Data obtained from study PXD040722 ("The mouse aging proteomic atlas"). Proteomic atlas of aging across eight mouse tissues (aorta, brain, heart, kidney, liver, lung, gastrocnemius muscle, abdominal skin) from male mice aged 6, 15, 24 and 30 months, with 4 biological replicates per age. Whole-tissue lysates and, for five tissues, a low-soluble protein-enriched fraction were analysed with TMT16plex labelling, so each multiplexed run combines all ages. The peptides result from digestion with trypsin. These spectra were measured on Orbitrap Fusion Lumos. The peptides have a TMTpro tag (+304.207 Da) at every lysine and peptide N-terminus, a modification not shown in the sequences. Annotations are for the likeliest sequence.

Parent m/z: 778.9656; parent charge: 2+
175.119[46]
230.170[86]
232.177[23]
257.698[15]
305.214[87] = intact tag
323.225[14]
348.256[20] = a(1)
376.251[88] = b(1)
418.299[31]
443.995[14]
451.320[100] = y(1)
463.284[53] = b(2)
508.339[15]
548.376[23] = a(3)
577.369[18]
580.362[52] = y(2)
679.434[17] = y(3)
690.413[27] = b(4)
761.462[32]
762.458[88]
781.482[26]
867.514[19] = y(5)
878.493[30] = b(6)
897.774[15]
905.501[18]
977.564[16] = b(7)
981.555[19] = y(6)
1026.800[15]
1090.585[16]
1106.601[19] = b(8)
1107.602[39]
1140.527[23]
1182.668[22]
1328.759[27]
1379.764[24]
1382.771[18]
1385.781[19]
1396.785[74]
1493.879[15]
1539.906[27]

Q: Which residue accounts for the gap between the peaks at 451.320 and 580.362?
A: Delta = 129.042; match: glutamate (E) (residue mass 129.043).

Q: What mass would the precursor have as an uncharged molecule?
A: Computed: 1555.917 Da. Method: (m/z − 1.00728) × 2.

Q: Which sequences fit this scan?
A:
1. ASLNSTVEK (prob. 90%)

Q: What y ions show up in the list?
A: y1, y2, y3, y5 and y6.

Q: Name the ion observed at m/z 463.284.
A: At m/z 463.284 the ion is b(2), which denotes the first 2 residues (AS), charge 1+.

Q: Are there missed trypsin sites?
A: There are none.